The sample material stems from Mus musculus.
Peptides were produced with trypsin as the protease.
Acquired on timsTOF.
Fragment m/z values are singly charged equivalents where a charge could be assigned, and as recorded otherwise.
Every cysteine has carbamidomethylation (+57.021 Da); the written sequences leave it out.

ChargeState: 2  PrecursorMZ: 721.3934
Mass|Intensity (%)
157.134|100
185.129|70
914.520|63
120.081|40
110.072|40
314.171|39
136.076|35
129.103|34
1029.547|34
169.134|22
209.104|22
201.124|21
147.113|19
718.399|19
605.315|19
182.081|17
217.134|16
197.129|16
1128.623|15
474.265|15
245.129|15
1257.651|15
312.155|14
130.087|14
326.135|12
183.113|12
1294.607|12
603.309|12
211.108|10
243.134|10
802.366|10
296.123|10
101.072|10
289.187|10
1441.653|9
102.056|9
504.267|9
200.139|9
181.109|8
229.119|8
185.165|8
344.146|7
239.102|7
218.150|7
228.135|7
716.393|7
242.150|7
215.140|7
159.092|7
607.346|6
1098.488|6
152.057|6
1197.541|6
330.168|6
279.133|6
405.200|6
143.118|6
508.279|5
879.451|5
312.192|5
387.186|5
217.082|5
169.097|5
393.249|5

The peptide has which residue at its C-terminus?
That is lysine (K).

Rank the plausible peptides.
AIEVDPVLTVEEK (99%)

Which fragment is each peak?
102.056 immonium E, 129.103 y1-H2O, 130.087 y1-NH3, 147.113 y1, 157.134 a2, 169.134 int(PV-CO), 183.113 int(TV-H2O), 185.129 b2, 197.129 int(PV), 201.124 int(TV), 211.108 int(EV-H2O), 215.140 int(LT), 229.119 int(EV), 243.134 int(IE), 312.155 int(VDP), 314.171 b3, 326.135 int(EVD-H2O), 330.168 int(TVE), 344.146 int(EVD), 387.186 y3-H2O, 405.200 y3, 504.267 y4, 605.315 y5, 718.399 y6, 914.520 y8, 1029.547 y9, 1128.623 y10, 1257.651 y11